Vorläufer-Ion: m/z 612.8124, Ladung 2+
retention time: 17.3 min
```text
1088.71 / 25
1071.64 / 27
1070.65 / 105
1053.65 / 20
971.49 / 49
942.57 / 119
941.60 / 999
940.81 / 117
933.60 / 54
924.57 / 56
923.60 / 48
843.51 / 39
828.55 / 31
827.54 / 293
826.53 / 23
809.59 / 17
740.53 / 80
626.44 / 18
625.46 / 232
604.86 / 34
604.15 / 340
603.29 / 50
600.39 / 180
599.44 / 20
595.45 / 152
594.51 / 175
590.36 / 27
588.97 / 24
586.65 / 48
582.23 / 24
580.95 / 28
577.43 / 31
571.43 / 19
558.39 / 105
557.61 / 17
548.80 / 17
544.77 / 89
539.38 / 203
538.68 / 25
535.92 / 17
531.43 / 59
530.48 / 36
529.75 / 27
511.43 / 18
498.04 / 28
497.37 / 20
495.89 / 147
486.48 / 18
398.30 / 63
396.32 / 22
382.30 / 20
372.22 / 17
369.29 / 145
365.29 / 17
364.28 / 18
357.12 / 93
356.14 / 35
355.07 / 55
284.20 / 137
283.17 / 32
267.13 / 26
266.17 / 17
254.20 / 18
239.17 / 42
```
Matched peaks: 284.20 b(2)+; 382.30 y(3)+; 398.30 b(3)+; 511.43 y(4)+; 539.38 y(9)++; 600.39 b(5)+; 604.15 precursor-H2O++; 625.46 y(5)+; 626.44 y(5)+ iso1; 740.53 y(6)+; 826.53 b(7)-NH3+; 827.54 y(7)+; 828.55 y(7)+ iso1; 843.51 b(7)+; 923.60 y(8)-H2O+; 924.57 y(8)-NH3+; 941.60 y(8)+; 942.57 y(8)+ iso1; 971.49 b(8)+; 1053.65 b(9)-NH3+; 1070.65 b(9)+; 1071.64 b(9)+ iso1
Best match: FK[+8.0142]NSDNEQVK[+8.0142]
Reliability: 99%
Could also be: none
PTMs: a heavy SILAC label on K2 and a heavy SILAC label on K10; Molecular formula: C39[13C]12H81N11[15N]4O19; Monoisotopic mass: 1223.6117 Da; Intensity explained: 61%; Bonds covered: 9 of 9; Taxon: Staphylococcus aureus

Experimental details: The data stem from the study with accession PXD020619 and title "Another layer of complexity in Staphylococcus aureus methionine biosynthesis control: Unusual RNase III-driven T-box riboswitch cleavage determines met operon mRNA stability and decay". Sample origin: Staphylococcus aureus subsp. aureus str. Newman. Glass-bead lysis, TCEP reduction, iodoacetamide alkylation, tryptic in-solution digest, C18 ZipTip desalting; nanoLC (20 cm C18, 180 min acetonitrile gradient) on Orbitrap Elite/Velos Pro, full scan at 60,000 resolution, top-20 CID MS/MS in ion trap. Proteins were cut into peptides with trypsin. Tandem mass spectra were obtained by CID. Low-resolution MS/MS; allow 0.5 m/z on fragment masses.